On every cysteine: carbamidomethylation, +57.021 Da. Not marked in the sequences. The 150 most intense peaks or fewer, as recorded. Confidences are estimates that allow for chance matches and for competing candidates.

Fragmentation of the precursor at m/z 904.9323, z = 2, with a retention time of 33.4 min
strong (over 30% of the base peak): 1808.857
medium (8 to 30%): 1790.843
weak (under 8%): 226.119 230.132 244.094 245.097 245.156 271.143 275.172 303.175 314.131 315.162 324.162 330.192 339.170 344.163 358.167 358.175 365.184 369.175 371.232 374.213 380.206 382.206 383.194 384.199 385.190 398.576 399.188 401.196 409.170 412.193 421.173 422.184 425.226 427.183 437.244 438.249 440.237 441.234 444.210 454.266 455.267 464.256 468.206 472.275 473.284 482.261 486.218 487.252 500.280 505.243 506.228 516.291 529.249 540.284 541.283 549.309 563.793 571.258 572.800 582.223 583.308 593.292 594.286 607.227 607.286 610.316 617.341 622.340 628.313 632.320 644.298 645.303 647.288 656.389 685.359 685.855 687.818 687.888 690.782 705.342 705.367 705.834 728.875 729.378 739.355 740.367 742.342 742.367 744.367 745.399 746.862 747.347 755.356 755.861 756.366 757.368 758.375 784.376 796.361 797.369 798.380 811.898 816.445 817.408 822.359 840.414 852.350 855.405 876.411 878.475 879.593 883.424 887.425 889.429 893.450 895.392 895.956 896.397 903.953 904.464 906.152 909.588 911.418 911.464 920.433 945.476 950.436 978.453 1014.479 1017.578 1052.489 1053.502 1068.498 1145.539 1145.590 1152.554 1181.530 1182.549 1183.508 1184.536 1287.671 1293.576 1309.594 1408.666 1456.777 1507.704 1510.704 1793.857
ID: EGLTVQEYFNSTHGAR
Assignment confidence: confident, 99%
Other possibilities: nothing close
Calculated monoisotopic mass: 1807.8489 Da | Explained intensity: 52% | Bonds covered: 11 of 15 | Protein match: DNA-directed RNA polymerase subunit beta' (rpoC, Q9AAU1) | Location: 761-776 | Organism: Caulobacter vibrioides | Observed mass: 1807.850 Da
Peaks accounted for: y3 303.175, b4-H2O 383.194, b4 401.196, internal-QEY 421.173, y4 440.237, a5 472.275, b5-H2O 482.261, b5 500.280, b6-H2O 610.316, y6 628.313, a7 729.378, b7-H2O 739.355, y7 742.367, y13(2+) 755.356, b7 757.368, b7 13C 758.375, y14(2+) 811.898, y15(2+) 840.414, y8 889.429, b8 920.433, y9 1052.489, b10 1181.530, y11 1309.594, y12 1408.666, p 1808.857

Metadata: Biological source: Caulobacter vibrioides NA1000. Recorded for this sample: strain: NA1000; material: whole cells. The proteins underwent trypsin digestion. Run on timsTOF Pro.